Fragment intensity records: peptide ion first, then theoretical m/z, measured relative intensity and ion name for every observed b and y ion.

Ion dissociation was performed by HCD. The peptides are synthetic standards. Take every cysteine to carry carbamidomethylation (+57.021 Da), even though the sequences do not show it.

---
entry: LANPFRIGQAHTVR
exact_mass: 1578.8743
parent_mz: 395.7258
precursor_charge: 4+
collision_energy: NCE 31
productMz: [175.119, 185.128, 256.651, 274.187, 292.169, 350.200, 375.235, 384.709, 395.560, 396.224, 427.911, 441.251, 465.925, 512.294, 519.302, 583.331, 592.836, 641.362, 698.384, 699.394, 711.390, 768.411, 881.495]
intensity: [0.14, 0.11, 0.12, 0.04, 0.04, 0.03, 0.23, 0.01, 0.01, 0.03, 0.58, 0.04, 0.07, 0.15, 0.10, 0.09, 0.23, 1.00, 0.04, 0.05, 0.02, 0.04, 0.04]
ann: ["y1", "b2", "y4++", "y2", "y5++", "b6++", "y3", "y7++", "y10+++", "b4", "y11+++", "y8++", "y12+++", "y4", "y9++", "y5", "y10++", "y11++", "y12++", "b6", "y6", "y7", "y8"]

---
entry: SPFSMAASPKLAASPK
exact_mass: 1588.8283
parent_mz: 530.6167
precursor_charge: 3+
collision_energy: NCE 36
productMz: [147.113, 185.092, 244.166, 331.198, 332.160, 402.235, 406.255, 419.193, 449.771, 473.272, 485.290, 520.809, 586.356, 629.845, 692.307, 703.379, 714.451, 811.504, 898.536, 969.573, 1040.610, 1171.650, 1258.682]
intensity: [0.22, 0.66, 1.00, 0.20, 0.23, 0.08, 0.24, 0.09, 0.21, 0.26, 0.10, 0.34, 0.60, 0.55, 0.04, 0.35, 0.16, 0.77, 0.56, 0.42, 0.45, 0.08, 0.04]
ann: ["y1", "b2", "y2", "y3", "b3", "y4", "y8++", "b4", "y9++", "y5", "y10++", "y11++", "y6", "y13++", "b7", "y14++", "y7", "y8", "y9", "y10", "y11", "y12", "y13"]

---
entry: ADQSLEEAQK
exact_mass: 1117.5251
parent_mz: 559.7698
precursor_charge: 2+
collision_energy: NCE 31
productMz: [147.113, 275.171, 315.130, 346.208, 359.193, 402.162, 475.251, 515.246, 524.251, 604.294, 717.378, 773.331, 804.410, 1047.495]
intensity: [0.17, 0.15, 0.18, 0.24, 0.02, 0.04, 0.33, 0.05, 0.04, 0.65, 0.66, 0.02, 1.00, 0.05]
ann: ["y1", "y2", "b3", "y3", "y6++", "b4", "y4", "b5", "y9++", "y5", "y6", "b7", "y7", "y9"]

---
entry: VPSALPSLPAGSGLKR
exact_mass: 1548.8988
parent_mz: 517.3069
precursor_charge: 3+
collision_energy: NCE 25
productMz: [175.119, 197.128, 280.679, 284.160, 309.190, 355.198, 393.235, 449.777, 468.282, 473.319, 493.293, 541.819, 560.352, 598.362, 617.373, 633.880, 652.366, 677.396, 688.401, 688.410, 725.922, 765.451, 785.463, 1082.632]
intensity: [0.05, 0.17, 0.03, 0.02, 0.03, 0.05, 0.87, 0.04, 0.16, 0.04, 0.03, 1.00, 0.04, 0.15, 0.13, 0.09, 0.16, 0.59, 0.12, 0.12, 0.24, 0.20, 0.36, 0.04]
ann: ["y1", "b2", "y5++", "b3", "y6++", "b4", "y8++", "y9++", "b5", "y4", "y10++", "y11++", "y5", "y12++", "y6", "y13++", "b7", "y14++", "b15++", "y7", "y15++", "b8", "y8", "y11"]

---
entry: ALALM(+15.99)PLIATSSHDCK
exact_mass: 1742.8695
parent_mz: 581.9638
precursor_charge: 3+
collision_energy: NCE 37
productMz: [147.113, 185.128, 256.166, 307.143, 422.170, 559.229, 614.803, 646.261, 688.321, 733.293, 834.341, 905.378, 1018.462, 1131.546, 1228.599]
intensity: [0.10, 1.00, 0.42, 0.26, 0.14, 0.21, 0.32, 0.18, 0.08, 0.22, 0.36, 0.75, 0.49, 0.13, 0.48]
ann: ["y1", "b2", "b3", "y2", "y3", "y4", "y11++", "y5", "y12++", "y6", "y7", "y8", "y9", "y10", "y11"]

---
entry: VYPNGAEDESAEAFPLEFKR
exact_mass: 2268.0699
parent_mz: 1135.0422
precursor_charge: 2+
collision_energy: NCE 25
productMz: [175.119, 263.139, 303.214, 450.282, 579.325, 602.293, 731.336, 789.462, 846.363, 869.918, 898.429, 936.530, 955.450, 975.405, 1003.976, 1007.567, 1062.438, 1085.508, 1133.475, 1136.610, 1207.647, 1262.517, 1294.679, 1333.554, 1423.722, 1480.623, 1538.749, 1667.791, 1738.828, 1795.850, 1909.893, 1966.870]
intensity: [0.02, 0.01, 0.01, 0.02, 0.01, 0.02, 0.01, 0.12, 0.02, 0.01, 0.02, 0.04, 0.01, 0.01, 1.00, 0.04, 0.01, 0.07, 0.01, 0.02, 0.02, 0.01, 0.03, 0.02, 0.04, 0.04, 0.02, 0.02, 0.01, 0.01, 0.01, 0.01]
ann: ["y1", "b2", "y2", "y3", "y4", "b6", "b7", "y6", "b8", "y15++", "y16++", "y7", "y17++", "b9", "y18++", "y8", "b10", "y19++", "b11", "y9", "y10", "b12", "y11", "b13", "y12", "b14", "y13", "y14", "y15", "y16", "y17", "b18"]

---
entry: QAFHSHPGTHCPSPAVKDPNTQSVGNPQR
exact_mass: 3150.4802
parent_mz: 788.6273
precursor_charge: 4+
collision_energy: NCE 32
productMz: [175.119, 200.103, 400.230, 484.230, 550.755, 569.964, 571.295, 599.302, 630.770, 670.363, 708.321, 720.863, 722.812, 757.395, 770.397, 806.857, 815.396, 854.442, 856.392, 861.072, 861.082, 885.454, 890.093, 897.958, 935.779, 946.485, 986.501, 1026.479, 1026.500, 1083.500, 1100.544, 1197.597, 1312.624, 1440.719]
intensity: [0.15, 0.19, 0.42, 0.11, 0.22, 0.14, 0.75, 0.36, 0.28, 0.41, 0.27, 0.10, 0.09, 0.98, 0.14, 0.10, 0.31, 0.60, 0.16, 0.09, 0.09, 0.46, 0.13, 0.18, 0.12, 0.92, 0.50, 0.27, 0.27, 0.18, 0.17, 1.00, 0.36, 0.14]
ann: ["y1", "b2", "y3", "b4", "b10++", "y16+++", "y5", "y11++", "b11++", "y6", "b6", "y13++", "b13++", "y7", "y14++", "b15++", "y23+++", "y16++", "b16++", "b24+++", "y24+++", "y8", "y25+++", "y17++", "y26+++", "y18++", "y9", "b19++", "y19++", "b20++", "y10", "y11", "y12", "y13"]

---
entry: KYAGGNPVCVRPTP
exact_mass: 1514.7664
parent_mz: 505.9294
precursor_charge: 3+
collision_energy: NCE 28
productMz: [116.071, 217.118, 292.166, 296.148, 314.171, 344.674, 363.203, 365.189, 394.208, 463.250, 470.272, 474.224, 477.246, 569.341, 591.289, 601.809, 688.341, 700.859, 729.371, 787.410, 828.440, 925.492]
intensity: [0.10, 0.01, 0.01, 0.03, 0.02, 0.12, 0.01, 0.04, 0.02, 0.09, 0.05, 0.01, 0.03, 0.12, 0.82, 0.02, 0.02, 0.06, 1.00, 0.04, 0.04, 0.01]
ann: ["y1", "y2", "b2", "b6++", "y3", "b7++", "b3", "y6++", "b8++", "y8++", "y4", "b9++", "b5", "y5", "b6", "b11++", "b7", "b13++", "y6", "b8", "y7", "y8"]

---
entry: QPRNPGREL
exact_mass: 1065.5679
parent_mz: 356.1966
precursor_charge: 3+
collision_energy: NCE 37
productMz: [132.102, 261.145, 286.164, 297.161, 382.220, 417.246, 421.236, 469.762, 474.267, 571.320, 650.337, 685.363]
intensity: [0.09, 0.03, 0.15, 0.06, 0.20, 0.09, 0.03, 0.15, 1.00, 0.69, 0.06, 0.10]
ann: ["y1", "y2", "y5++", "b5++", "b3", "y3", "y7++", "y8++", "y4", "y5", "b6", "y6"]

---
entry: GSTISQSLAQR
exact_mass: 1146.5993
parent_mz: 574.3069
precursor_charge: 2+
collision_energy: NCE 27
productMz: [145.061, 175.119, 246.108, 303.178, 351.698, 359.193, 374.215, 395.214, 446.225, 451.756, 487.299, 502.280, 545.796, 574.331, 661.315, 702.389, 774.399, 789.421, 845.436, 902.505, 973.495, 1003.553]
intensity: [0.01, 0.06, 0.14, 0.07, 0.01, 0.07, 0.17, 0.03, 0.03, 0.04, 0.10, 0.03, 0.01, 0.35, 0.01, 0.24, 0.01, 1.00, 0.01, 0.12, 0.01, 0.02]
ann: ["b2", "y1", "b3", "y2", "y6++", "b4", "y3", "y7++", "b5", "y8++", "y4", "y9++", "y10++", "y5", "b7", "y6", "b8", "y7", "b9", "y8", "b10", "y9"]

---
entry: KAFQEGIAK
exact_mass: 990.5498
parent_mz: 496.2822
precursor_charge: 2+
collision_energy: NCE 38
productMz: [147.113, 200.139, 218.150, 331.234, 388.255, 517.298, 645.357, 661.330, 774.414, 792.425, 863.462]
intensity: [1.00, 0.30, 0.60, 0.08, 0.49, 0.34, 0.17, 0.31, 0.16, 0.37, 0.64]
ann: ["y1", "b2", "y2", "y3", "y4", "y5", "y6", "b6", "b7", "y7", "y8"]

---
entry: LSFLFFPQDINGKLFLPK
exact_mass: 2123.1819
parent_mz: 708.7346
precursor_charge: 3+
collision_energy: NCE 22
productMz: [201.123, 244.166, 348.192, 461.276, 685.396, 758.930, 832.464, 889.006, 962.540, 1006.056]
intensity: [0.10, 0.05, 0.12, 0.05, 0.39, 0.58, 1.00, 0.32, 0.41, 0.16]
ann: ["b2", "y2", "b3", "b4", "y12++", "y13++", "y14++", "y15++", "y16++", "y17++"]